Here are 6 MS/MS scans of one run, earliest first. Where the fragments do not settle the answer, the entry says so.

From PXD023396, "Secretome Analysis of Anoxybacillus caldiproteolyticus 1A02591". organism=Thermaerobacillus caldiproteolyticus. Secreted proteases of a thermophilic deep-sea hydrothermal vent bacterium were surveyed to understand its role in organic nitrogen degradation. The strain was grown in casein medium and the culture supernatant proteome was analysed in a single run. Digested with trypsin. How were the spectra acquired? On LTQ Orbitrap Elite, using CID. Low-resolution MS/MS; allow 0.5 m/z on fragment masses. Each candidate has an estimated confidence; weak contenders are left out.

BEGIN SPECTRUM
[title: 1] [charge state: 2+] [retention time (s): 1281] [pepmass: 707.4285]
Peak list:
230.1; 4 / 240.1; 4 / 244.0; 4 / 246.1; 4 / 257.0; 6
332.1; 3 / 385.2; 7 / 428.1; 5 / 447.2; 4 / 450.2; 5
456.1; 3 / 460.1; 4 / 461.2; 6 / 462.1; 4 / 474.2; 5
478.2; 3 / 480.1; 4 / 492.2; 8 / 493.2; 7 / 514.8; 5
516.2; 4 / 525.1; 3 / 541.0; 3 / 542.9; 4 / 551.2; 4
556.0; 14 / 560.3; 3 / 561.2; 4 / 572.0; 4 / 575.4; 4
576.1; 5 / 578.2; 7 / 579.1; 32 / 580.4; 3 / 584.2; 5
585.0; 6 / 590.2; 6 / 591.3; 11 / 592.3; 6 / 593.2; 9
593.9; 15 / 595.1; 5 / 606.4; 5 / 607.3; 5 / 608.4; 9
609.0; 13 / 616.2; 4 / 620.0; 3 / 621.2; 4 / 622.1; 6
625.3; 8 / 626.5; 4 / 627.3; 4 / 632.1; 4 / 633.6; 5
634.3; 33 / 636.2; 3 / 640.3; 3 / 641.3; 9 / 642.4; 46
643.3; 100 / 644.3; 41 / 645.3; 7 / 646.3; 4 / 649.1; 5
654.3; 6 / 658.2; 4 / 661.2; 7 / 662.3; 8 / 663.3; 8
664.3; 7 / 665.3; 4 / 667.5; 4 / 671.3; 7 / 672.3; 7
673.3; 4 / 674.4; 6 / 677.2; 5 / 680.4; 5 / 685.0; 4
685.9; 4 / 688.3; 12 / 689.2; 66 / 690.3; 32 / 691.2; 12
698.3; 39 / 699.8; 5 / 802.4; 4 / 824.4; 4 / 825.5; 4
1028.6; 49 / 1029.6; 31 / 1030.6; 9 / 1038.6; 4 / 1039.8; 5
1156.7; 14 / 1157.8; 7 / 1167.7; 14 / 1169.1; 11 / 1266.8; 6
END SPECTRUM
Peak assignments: y2 at 246.1; b3 at 385.2; y4 at 474.2; y10 2+ at 579.1; b5-H2O at 593.2; y11 2+ at 643.3; y6 at 688.3; precursor-H2O 2+ at 698.3; y7 at 802.4; y9 at 1028.6; y9 isotope at 1029.6; b9 at 1038.6; y10 at 1156.7; y10 isotope at 1157.8; b10 at 1167.7
Possible peptides:
* KKKPENTIVEVK as its M+1 isotope, 0.99
Modifications: none | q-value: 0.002 | Protein match: 3-deoxy-7-phosphoheptulonate synthase/chorismate mutase (HNR31_000589, A0A7V9Z4D2)

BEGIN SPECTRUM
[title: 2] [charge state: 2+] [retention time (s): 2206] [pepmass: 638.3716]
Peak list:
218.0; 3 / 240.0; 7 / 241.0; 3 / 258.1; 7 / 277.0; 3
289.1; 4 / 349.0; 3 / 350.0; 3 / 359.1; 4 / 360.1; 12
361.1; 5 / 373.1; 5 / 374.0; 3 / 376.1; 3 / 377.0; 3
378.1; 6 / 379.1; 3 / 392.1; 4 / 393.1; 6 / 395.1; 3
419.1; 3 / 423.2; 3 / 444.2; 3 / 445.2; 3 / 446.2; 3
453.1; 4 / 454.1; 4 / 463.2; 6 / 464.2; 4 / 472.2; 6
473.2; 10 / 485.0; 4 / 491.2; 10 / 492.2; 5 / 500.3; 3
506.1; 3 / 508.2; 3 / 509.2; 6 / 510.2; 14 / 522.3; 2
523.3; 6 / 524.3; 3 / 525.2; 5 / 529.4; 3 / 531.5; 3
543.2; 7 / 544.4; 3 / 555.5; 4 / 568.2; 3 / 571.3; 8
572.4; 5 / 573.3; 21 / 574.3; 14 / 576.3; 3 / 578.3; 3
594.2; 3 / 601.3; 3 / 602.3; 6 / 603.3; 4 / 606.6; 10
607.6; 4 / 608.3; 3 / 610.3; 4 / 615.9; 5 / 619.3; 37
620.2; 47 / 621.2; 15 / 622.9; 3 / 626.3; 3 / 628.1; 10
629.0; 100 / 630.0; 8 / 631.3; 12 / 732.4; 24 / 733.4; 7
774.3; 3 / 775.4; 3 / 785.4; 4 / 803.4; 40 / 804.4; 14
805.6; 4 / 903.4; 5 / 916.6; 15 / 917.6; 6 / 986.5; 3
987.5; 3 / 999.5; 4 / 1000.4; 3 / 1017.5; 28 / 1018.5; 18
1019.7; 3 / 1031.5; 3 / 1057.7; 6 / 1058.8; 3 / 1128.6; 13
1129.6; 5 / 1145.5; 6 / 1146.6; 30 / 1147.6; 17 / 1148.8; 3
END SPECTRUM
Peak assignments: y2 at 218.0; b2 at 258.1; y3 at 289.1; b3 at 359.1; y4 at 360.1; b4 at 472.2; y5 at 473.2; b5-H2O at 525.2; b5 at 543.2; y6 at 574.3; b6-H2O at 626.3; precursor-H2O 2+ at 629.0; y7 at 631.3; y8 at 732.4; y8 isotope at 733.4; y9 at 803.4; y9 isotope at 804.4; y10 at 916.6; y10 isotope at 917.6; b10 at 986.5; b10 isotope at 987.5; y11-H2O at 999.5; y11 at 1017.5; y11 isotope at 1018.5; b12 at 1128.6; y12 at 1146.6; y12 isotope at 1147.6
Possible peptides:
* KETIATGTLAAAK as its M+1 isotope, 0.99
Modifications: none | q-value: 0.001 | Protein match: Dihydroorotase (pyrC, A0A7W0BZF3)

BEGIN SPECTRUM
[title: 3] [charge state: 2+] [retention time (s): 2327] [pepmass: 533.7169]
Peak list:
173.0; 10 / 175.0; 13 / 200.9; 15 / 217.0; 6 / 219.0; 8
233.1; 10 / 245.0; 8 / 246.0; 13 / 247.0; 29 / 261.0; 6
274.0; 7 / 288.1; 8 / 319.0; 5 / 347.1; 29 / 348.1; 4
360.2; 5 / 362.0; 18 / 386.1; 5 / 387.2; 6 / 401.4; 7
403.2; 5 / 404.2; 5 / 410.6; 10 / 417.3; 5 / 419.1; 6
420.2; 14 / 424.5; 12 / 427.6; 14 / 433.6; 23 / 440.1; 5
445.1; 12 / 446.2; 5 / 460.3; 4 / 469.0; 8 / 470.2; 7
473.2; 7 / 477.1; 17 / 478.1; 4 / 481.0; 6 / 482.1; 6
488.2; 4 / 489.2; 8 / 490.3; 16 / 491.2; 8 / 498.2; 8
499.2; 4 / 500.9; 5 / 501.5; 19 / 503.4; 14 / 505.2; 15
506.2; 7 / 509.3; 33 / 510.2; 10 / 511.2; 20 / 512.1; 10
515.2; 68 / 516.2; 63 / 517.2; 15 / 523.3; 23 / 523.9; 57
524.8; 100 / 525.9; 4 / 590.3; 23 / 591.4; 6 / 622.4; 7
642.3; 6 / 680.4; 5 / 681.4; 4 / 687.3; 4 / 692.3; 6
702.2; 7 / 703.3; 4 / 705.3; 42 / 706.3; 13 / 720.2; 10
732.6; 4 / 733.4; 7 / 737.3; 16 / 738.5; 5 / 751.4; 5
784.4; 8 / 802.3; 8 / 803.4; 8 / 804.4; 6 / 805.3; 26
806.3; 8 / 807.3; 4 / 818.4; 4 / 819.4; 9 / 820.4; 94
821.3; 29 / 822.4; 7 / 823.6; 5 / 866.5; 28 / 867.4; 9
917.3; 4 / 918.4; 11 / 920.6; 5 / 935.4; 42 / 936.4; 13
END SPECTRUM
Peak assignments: y1 at 175.0; a2 at 219.0; y2 at 246.0; b2 at 247.0; y3 at 347.1; b3 at 362.0; y7 2+ at 410.6; b4 at 477.1; b4 isotope at 478.1; precursor-H2O 2+ at 524.8; y5 at 590.3; y5 isotope at 591.4; y6-H2O at 687.3; b6-H2O at 702.2; y6 at 705.3; y6 isotope at 706.3; b6 at 720.2; y7-H2O at 802.3; y7 at 820.4; y8-H2O at 917.3; y8-NH3 at 918.4; y8 at 935.4; y8 isotope at 936.4
Possible peptides:
* MDDN[Deamidated]GWTAR, 0.99
Modifications: deamidation on N4 | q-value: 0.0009 | Protein match: Methionine aminopeptidase (map, A0A7V9Z8L2)

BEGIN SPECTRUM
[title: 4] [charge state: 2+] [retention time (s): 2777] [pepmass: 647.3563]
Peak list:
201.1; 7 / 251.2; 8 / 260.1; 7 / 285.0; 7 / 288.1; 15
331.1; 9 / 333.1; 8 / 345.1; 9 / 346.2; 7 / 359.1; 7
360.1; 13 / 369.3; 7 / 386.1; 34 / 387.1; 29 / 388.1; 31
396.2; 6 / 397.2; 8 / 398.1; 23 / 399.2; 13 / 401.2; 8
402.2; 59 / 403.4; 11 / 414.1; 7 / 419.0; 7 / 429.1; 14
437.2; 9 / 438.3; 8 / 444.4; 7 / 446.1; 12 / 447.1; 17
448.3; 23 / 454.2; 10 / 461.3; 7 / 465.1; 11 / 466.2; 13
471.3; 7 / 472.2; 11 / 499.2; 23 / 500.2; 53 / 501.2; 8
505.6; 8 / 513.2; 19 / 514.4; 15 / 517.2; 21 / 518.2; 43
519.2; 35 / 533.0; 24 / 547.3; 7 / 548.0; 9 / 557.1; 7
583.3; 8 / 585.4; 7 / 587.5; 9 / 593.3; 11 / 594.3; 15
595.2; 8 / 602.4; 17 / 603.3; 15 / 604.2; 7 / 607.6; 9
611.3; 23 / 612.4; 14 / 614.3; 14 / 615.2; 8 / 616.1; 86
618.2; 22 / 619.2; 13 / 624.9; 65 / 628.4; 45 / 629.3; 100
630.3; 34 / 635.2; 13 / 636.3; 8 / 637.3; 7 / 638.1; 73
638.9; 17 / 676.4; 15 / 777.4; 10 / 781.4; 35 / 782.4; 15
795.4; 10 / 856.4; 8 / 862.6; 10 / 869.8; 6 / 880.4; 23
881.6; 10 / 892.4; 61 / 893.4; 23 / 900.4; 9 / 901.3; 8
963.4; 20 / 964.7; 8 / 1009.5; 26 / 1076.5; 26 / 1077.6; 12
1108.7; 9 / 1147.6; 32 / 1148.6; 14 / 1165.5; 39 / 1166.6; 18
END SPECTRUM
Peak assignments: y2-NH3 at 201.1; b3 at 285.0; y3 at 331.1; b4-H2O at 396.2; b4-NH3 at 397.2; y4 at 402.2; b4 at 414.1; y5-NH3 at 500.2; y5-NH3 isotope at 501.2; b5 at 513.2; y5 at 517.2; y11 2+ at 583.3; y6 at 618.2; precursor-H2O 2+ at 638.1; b6 at 676.4; b7 at 777.4; y7 at 781.4; y7 isotope at 782.4; y8 at 880.4; b8 at 892.4; b8 isotope at 893.4; b9 at 963.4; y9 at 1009.5; b10 at 1076.5; b10 isotope at 1077.6; y10 at 1108.7; b11 at 1147.6; b11 isotope at 1148.6; y11 at 1165.5; y11 isotope at 1166.6
Possible peptides:
* KGVEVYTN[Deamidated]ALAK, 0.99
Modifications: deamidation on N8 | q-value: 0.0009 | Protein match: Dihydrolipoyl dehydrogenase (HNR31_000918, A0A7W0BXL3)

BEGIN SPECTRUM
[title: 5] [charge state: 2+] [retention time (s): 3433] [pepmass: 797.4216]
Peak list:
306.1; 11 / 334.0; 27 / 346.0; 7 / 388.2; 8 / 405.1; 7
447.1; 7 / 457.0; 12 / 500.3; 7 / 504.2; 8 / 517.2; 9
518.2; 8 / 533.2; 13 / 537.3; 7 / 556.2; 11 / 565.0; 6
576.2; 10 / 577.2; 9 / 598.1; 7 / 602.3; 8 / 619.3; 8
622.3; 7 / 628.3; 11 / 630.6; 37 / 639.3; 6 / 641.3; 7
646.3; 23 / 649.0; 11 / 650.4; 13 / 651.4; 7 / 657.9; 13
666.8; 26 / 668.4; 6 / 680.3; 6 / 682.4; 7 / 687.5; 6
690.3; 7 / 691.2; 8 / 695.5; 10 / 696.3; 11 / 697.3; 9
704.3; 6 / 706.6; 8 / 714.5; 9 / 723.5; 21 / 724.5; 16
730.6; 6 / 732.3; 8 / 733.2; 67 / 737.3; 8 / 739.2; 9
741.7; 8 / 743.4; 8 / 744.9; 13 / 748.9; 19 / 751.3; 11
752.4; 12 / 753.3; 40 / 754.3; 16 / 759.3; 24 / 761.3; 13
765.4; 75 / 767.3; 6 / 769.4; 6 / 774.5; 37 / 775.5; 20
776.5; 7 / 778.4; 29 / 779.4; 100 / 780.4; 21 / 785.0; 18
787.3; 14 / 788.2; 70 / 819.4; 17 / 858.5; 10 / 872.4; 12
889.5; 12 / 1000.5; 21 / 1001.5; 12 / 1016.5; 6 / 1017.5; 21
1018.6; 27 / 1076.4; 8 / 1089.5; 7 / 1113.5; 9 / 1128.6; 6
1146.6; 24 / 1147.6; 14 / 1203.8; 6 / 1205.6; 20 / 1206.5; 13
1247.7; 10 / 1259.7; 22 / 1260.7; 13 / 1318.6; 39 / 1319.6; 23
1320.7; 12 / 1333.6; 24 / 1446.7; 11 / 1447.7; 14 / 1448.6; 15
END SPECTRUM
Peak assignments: a2 at 306.1; b2 at 334.0; y3 at 388.2; b3 at 447.1; y4 at 517.2; b4 at 576.2; y5-H2O at 628.3; y10 2+ at 630.6; y5 at 646.3; b5 at 704.3; y11 2+ at 723.5; y6 at 774.5; y6 isotope at 775.5; precursor-H2O 2+ at 788.2; b6 at 819.4; y7-NH3 at 872.4; y7 at 889.5; y8-NH3 at 1000.5; y8-NH3 isotope at 1001.5; y8 at 1017.5; b8 at 1076.4; y9-H2O at 1128.6; y9 at 1146.6; y9 isotope at 1147.6; b9 at 1205.6; b9 isotope at 1206.5; y10 at 1259.7; y10 isotope at 1260.7; b10 at 1318.6; b10 isotope at 1319.6; b11 at 1446.7
Possible peptides:
* FWLEQDKEELKK as its M+1 isotope, 0.99
Modifications: none | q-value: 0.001 | Protein match: S-ribosylhomocysteine lyase (luxS, A0A7V9Z4H5)

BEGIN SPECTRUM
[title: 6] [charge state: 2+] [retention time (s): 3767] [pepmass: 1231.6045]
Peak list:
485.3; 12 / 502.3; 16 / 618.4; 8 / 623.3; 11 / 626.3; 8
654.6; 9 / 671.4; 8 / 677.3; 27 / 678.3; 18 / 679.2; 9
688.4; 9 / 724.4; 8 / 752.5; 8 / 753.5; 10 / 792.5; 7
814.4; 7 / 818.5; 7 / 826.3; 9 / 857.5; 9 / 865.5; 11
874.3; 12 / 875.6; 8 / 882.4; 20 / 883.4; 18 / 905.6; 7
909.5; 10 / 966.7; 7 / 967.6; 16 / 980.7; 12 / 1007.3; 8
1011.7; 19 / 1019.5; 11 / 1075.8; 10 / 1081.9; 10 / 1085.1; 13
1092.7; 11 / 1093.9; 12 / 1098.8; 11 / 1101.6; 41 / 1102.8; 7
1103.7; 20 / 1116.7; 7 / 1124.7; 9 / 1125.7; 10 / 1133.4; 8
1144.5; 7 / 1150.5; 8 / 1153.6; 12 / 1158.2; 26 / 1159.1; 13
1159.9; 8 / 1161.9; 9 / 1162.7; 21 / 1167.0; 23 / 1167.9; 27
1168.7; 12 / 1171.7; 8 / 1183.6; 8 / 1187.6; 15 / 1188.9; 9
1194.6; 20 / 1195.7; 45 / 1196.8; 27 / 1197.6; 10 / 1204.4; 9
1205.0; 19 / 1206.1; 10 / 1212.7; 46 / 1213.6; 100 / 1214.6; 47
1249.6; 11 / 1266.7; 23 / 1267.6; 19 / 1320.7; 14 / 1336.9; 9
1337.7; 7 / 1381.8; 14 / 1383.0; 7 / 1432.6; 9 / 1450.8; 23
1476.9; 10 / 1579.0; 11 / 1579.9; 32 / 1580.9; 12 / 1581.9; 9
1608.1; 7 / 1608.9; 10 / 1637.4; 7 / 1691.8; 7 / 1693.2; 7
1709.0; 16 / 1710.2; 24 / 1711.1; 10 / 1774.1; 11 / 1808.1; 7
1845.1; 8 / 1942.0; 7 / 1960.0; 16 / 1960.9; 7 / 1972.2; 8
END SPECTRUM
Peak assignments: y4 at 502.3; y6-NH3 at 671.4; y6 at 688.4; a6 at 724.4; b6 at 752.5; y8-NH3 at 865.5; y8 at 882.4; b8 at 967.6; y9 at 1011.7; y10 at 1124.7; b21 2+ at 1158.2; y21 2+ at 1162.7; y11 or b10 at 1195.7; b11-NH3 at 1249.6; b11 or y12 at 1266.7; b12-NH3 at 1320.7; b12 at 1337.7; y13 at 1381.8; y13 isotope at 1383.0; b13 at 1450.8; y14-H2O at 1476.9; b14 at 1579.9; b14 isotope at 1580.9; y15 at 1608.9; y16-H2O at 1691.8; b17 at 1845.1; b18-H2O at 1942.0; b18 at 1960.0; b18 isotope at 1960.9; y18 at 1972.2
Possible peptides:
* HHNTYVTNLN[Deamidated]AALEGHADLQNK as its M+1 isotope, 0.55
* HHN[Deamidated]TYVTNLNAALEGHADLQNK as its M+1 isotope, 0.30
Protein match: Superoxide dismutase (HNR31_000242, A0A7W0BXE2)